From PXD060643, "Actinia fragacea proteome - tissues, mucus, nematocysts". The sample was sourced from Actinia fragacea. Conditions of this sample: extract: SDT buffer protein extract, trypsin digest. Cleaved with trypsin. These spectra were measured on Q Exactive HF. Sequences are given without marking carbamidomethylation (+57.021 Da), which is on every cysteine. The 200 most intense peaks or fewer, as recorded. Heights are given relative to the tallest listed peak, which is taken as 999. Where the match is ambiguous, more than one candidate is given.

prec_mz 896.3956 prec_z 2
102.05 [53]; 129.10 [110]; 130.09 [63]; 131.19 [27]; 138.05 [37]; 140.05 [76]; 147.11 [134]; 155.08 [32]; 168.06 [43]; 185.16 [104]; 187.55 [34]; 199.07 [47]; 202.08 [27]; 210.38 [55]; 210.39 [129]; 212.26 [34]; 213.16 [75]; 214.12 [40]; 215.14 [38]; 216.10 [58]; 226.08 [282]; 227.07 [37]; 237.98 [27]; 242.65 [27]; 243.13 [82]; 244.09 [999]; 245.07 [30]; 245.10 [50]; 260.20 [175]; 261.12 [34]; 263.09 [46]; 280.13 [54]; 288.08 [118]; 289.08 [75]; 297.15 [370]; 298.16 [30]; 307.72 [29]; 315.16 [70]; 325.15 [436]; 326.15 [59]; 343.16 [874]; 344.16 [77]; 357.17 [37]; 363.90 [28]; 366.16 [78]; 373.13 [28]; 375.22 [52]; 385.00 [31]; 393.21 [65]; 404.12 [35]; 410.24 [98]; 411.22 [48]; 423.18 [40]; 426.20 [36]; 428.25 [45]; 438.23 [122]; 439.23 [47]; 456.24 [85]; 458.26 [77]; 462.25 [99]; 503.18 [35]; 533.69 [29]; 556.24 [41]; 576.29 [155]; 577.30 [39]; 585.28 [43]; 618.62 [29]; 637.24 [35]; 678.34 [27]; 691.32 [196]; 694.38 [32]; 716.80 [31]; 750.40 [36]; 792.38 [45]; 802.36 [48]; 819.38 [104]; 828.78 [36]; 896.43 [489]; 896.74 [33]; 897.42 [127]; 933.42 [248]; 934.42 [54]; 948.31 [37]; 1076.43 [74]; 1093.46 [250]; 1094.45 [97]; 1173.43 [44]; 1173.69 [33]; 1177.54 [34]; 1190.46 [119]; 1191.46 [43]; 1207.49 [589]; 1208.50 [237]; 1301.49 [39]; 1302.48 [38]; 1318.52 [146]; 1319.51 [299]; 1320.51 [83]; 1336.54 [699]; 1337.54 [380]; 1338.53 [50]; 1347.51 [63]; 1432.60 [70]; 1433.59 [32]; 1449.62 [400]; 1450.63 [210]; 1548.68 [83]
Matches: {"ENVIENCNQDNSDLK": "99%"}
Modified residues: only the fixed ones; Theoretical neutral mass: 1790.7741 Da; Intensity explained: 73%; Bonds covered: 13 of 14; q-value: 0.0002; From protein: Rootletin-like isoform X1 (LOC116290534, A0A6P8HCS5); Observed mass: 1790.777 Da; Termini: one end was not made by the enzyme; Residues whose order the peaks leave open: E1-N2
Marked peaks: 147.11 [y1], 260.20 [y2], 375.22 [y3], 462.25 [y4], 576.29 [y5], 691.32 [y6], 819.38 [y7], 933.42 [y8], 1093.46 [y9], 1207.49 [y10], 1336.54 [y11], 1449.62 [y12], 1548.68 [y13], 244.09 [b2], 343.16 [b3], 456.24 [b4], 585.28 [b5], 129.10 [y1-H2O], 130.09 [y1-NH3], 802.36 [y7-NH3], 1076.43 [y9-NH3], 1190.46 [y10-NH3], 1318.52 [y11-H2O], 1319.51 [y11-NH3], 1432.60 [y12-NH3], 716.80 [y12-NH3++], 226.08 [b2-H2O], 227.07 [b2-NH3], 325.15 [b3-H2O], 438.23 [b4-H2O], 102.05 [a1], 216.10 [a2], 315.16 [a3], 428.25 [a4], 185.16 [int. VI-CO], 202.08 [int. NS], 213.16 [int. VI], 214.12 [int. NV], 215.14 [int. IE-CO], 243.13 [int. IE], 357.17 [int. IEN], 245.10 [b2 isotope], 326.15 [b3-H2O isotope], 344.16 [b3 isotope], 577.30 [y5 isotope], 934.42 [y8 isotope], 1094.45 [y9 isotope], 1191.46 [y10-NH3 isotope], 1208.50 [y10 isotope], 1320.51 [y11-NH3 isotope], 1337.54 [y11 isotope], 1338.53 [y11 2nd isotope], 1450.63 [y12 isotope]